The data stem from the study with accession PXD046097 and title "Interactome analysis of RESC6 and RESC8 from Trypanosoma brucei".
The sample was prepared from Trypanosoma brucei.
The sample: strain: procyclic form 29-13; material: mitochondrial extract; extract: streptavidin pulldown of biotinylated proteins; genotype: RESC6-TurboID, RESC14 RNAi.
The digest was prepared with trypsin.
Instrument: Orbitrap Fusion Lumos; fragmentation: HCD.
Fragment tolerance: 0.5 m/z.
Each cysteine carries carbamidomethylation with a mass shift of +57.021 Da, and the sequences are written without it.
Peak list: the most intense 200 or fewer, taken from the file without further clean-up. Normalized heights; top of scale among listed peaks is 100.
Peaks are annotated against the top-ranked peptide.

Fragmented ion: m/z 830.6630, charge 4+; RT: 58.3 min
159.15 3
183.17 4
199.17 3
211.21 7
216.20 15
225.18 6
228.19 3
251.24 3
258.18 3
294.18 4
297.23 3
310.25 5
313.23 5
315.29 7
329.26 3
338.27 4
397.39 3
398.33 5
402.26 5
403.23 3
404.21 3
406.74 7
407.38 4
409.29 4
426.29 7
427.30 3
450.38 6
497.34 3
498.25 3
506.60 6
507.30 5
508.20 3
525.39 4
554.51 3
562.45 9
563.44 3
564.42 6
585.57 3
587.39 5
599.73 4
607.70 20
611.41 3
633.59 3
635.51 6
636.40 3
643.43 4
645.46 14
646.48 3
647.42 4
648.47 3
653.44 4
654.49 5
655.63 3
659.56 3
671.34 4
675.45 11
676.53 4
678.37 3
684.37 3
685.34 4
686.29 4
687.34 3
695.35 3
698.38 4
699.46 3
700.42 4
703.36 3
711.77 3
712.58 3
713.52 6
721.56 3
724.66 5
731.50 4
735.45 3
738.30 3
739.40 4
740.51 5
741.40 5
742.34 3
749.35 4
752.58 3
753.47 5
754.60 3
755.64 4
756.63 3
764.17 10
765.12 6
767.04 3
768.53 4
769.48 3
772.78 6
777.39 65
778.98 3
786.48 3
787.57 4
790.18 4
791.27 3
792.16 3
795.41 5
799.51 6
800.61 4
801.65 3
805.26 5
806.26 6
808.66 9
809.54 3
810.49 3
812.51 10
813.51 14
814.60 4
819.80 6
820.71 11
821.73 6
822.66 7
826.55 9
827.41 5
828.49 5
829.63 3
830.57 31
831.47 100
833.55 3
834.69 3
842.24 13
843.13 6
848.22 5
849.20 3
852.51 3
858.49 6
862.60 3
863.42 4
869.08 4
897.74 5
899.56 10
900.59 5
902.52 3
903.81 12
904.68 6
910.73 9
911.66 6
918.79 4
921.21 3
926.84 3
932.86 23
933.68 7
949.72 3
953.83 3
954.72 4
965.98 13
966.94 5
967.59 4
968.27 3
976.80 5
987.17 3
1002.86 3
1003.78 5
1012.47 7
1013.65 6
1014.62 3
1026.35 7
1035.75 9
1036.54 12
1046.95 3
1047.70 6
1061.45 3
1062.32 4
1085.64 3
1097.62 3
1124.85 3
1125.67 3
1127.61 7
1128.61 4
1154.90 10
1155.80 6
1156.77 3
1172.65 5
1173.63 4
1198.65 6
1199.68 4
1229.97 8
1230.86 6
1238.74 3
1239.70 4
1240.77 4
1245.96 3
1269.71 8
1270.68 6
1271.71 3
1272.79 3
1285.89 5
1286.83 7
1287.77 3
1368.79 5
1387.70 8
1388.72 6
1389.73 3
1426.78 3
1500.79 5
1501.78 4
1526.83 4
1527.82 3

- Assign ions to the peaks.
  {"315.29": "y3", "402.26": "y4", "562.45": "y5", "675.45": "y6", "812.51": "y7", "899.56": "y8", "450.38": "y8^2+", "1012.47": "y9", "1127.61": "y10", "564.42": "y10^2+", "1198.65": "y11", "1269.71": "y12", "635.51": "y12^2+", "1368.79": "y13", "713.52": "y14^2+", "1526.83": "y15", "764.17": "y15^2+", "813.51": "y16^2+", "842.24": "y17^2+", "910.73": "y18^2+", "607.70": "y18^3+", "1229.97": "y23^2+", "903.81": "y25^3+", "932.86": "y26^3+", "1035.75": "y29^3+", "216.20": "b2", "313.23": "b3", "426.29": "b4", "525.39": "b5", "862.60": "b8", "1387.70": "b12", "1500.79": "b13", "848.22": "b15^2+", "897.74": "b16^2+", "1026.35": "b19^2+", "1154.90": "b22^2+", "199.17": "b2-NH3", "645.46": "y19^3+ or b18-H2O^3+", "826.55": "prec-H2O^4+", "563.44": "y5 13C", "676.53": "y6 13C", "900.59": "y8 13C", "1013.65": "y9 13C", "1128.61": "y10 13C", "1199.68": "y11 13C", "1270.68": "y12 13C", "1388.72": "b12 13C", "1501.78": "b13 13C", "1527.82": "y15 13C"}

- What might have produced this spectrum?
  {"TNPLVSHLSCYDIHGVTGVAADLSHICSPAK": 0.99}

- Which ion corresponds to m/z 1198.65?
  That peak, m/z 1198.65, is y11: the last 11 residues (ADLSHICSPAK), charge 1+.

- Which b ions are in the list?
  b2, b3, b4, b5, b8, b12, b13, b15, b16, b19 and b22.